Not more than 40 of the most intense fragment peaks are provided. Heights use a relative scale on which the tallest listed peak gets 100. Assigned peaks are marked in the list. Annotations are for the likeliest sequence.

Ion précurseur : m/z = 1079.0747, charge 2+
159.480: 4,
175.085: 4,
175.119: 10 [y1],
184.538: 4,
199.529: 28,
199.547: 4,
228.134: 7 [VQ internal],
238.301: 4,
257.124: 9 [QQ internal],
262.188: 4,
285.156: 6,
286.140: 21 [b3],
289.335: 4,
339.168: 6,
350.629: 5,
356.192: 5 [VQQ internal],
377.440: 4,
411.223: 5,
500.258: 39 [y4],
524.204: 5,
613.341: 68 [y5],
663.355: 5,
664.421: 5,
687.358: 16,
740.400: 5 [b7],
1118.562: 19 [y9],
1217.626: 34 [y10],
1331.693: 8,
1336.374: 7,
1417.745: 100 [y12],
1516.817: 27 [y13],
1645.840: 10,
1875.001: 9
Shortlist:
  GIDVQQVSLVINYDLPNNR (prob. 0.90)
PTMs: none; Molecular formula: C94H153N27O31; Calculated mass: 2156.1226 Da; Share of listed intensity explained: 70%; Cleavages seen: 8 of 18; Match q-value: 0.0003; Source protein: RNA helicase (G4VEF4); Position in protein: 330-348; Protein's organism: Schistosoma mansoni

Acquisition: Derived from Schistosoma mansoni. Conditions of this sample: material: esophageal fragment; time: adult, 45 days after mouse infection. Proteins were cut into peptides with trypsin.